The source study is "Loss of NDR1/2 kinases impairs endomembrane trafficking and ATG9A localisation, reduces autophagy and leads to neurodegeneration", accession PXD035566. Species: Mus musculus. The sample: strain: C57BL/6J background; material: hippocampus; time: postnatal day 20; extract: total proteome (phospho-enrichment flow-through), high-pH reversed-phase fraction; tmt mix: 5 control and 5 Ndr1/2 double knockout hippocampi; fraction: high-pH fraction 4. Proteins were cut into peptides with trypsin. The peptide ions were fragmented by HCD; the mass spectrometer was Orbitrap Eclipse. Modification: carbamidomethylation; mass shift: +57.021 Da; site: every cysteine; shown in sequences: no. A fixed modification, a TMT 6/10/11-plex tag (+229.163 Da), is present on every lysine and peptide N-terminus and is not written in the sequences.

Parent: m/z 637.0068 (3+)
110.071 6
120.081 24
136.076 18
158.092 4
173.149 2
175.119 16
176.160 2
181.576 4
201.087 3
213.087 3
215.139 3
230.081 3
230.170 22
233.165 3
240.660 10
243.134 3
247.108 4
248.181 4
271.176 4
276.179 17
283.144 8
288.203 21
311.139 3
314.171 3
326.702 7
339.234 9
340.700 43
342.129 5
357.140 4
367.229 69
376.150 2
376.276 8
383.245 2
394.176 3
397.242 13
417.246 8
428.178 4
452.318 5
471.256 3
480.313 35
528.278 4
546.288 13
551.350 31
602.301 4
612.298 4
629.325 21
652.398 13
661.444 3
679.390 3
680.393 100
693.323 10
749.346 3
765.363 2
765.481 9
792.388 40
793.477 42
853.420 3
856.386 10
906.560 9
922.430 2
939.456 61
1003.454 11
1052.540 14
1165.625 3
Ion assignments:
175.12  y1
288.20  y2
417.25  y3
546.29  y4
693.32  y5
856.39  y6
1003.45  y7
367.23  b1
480.31  b2
240.66  b2++
551.35  b3
276.18  b3++
680.39  b4
340.70  b4++
793.48  b5
397.24  b5++
906.56  b6
158.09  y1-NH3
271.18  y2-NH3
528.28  y4-H2O
629.33  y5-CH4SO
792.39  y6-CH4SO
939.46  y7-CH4SO
1052.54  y8-CH4SO
1165.63  y9-CH4SO
339.23  a1
452.32  a2
652.40  a4
765.48  a5
201.09  int(AE)
215.14  int(EL-CO)
243.13  int(EL)
283.14  int(FY-CO)
311.14  int(FY)
314.17  int(IAE)
110.07  imm H
120.08  imm F
136.08  imm Y
230.17  tag ion
Leading candidate: HIAELIFYM[Oxidation]EELR
Estimated probability: 0.99
PTMs: oxidation on M9 | Calculated mass: 1908.0018 Da | Precursor mass error: -1.7 ppm | Intensity explained: 89% | Cleavages seen: 12 of 12 | Protein: Nck-associated protein 1 (Nckap1, P28660) | Protein positions: 404-416 | Taxon: Mus musculus